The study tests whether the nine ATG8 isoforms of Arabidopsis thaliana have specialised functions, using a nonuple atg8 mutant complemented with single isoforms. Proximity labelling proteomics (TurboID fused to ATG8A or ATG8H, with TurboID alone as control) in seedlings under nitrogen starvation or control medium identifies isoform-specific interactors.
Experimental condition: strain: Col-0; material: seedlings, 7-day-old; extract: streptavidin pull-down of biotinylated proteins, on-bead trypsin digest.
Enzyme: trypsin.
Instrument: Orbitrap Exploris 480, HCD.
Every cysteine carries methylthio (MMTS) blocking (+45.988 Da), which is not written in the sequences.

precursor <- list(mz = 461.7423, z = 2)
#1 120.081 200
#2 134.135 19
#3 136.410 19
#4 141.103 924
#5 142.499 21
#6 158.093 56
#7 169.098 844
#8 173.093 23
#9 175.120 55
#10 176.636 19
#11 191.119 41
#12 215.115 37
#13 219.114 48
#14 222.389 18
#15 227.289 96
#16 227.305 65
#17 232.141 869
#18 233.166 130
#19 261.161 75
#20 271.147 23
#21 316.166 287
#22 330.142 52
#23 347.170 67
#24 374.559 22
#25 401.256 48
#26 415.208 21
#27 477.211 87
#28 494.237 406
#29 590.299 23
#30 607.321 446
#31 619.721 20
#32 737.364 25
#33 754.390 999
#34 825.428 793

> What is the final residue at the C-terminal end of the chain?
R = arginine.

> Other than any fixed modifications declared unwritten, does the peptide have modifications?
No reportable modification.

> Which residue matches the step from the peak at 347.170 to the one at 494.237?
The separation is 147.067, consistent with phenylalanine (F) at residue mass 147.068.

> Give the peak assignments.
175.120 (y1+) | 232.141 (y2+) | 347.170 (y3+) | 494.237 (y4+) | 607.321 (y5+) | 754.390 (y6+) | 825.428 (y7+) | 169.098 (b2+) | 316.166 (b3+) | 158.093 (y1-NH3+) | 215.115 (y2-NH3+) | 330.142 (y3-NH3+) | 477.211 (y4-NH3+) | 590.299 (y5-NH3+) | 737.364 (y6-NH3+) | 141.103 (a2+) | 191.119 (int. AF-CO) | 219.114 (int. AF) | 233.166 (int. FI-CO) | 261.161 (int. FI) | 120.081 (imm. F)

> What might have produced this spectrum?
{"PAFIFDGR": 0.99}

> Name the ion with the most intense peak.
The ion y6+ gives the peak at m/z 754.390; it corresponds to the last 6 residues (FIFDGR), charge 1+.

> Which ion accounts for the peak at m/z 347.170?
m/z 347.170, ion y3+, the last 3 residues (DGR), charge 1+.